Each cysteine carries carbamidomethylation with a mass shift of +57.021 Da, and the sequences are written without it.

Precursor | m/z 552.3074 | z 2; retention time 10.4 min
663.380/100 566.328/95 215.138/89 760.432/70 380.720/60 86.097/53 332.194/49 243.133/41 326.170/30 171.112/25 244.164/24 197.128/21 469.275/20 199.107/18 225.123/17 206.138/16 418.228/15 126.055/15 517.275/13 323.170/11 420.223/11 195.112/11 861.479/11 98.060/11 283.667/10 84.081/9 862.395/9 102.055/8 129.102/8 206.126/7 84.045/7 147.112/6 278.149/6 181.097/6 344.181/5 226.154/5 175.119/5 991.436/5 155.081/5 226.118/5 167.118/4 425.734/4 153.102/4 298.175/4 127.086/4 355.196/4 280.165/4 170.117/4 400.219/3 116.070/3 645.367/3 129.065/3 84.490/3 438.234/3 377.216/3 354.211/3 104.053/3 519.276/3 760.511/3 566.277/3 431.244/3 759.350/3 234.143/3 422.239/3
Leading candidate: EITPPPPQPK
Chance of being right: 0.99
Modified residues: none | Monoisotopic mass: 1102.6023 Da | Mass error: -1.8 ppm | Bonds covered: 7 of 9 | Protein's organism: Mus musculus | Measured neutral mass: 1102.600 Da | Cleavage: one end was not made by the enzyme | Stretches of unproven order: E1-I2, P7-Q8
Fragment matches: Imm-E-H2O at 84.045, Imm-K-NH3 at 84.081, Imm-L/I at 86.097, a1 at 102.055, y1-H2O at 129.102, y1 at 147.112, int. PP-CO at 167.118, int. TP-CO at 171.112, int. TP-H2O at 181.097, int. PP at 195.112, int. TP at 199.107, a2 at 215.138, b2-H2O at 225.123, int. PQ at 226.118, y2-H2O at 226.154, b2 at 243.133, y2 at 244.164, y5++ at 283.667, int. PPQ at 323.170, b3-H2O at 326.170, y6++ at 332.194, b3 at 344.181, y3-H2O at 354.211, y3-NH3 at 355.196, y7++ at 380.720, int. PPPQ at 420.223, y8-H2O++ at 422.239, y8++ at 431.244, y4 at 469.275, int. PPPPQ at 517.275, y5 at 566.328, y6 at 663.380, y7 at 760.432, y8 at 861.479

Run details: Species sampled: Mus musculus. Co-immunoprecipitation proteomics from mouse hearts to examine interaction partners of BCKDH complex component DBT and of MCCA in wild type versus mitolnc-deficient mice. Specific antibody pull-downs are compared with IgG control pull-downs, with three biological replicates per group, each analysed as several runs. Sample conditions: treatment: anti-DBT antibody pull-down. Digestion was done with trypsin. MS/MS on Q Exactive, fragmentation by HCD.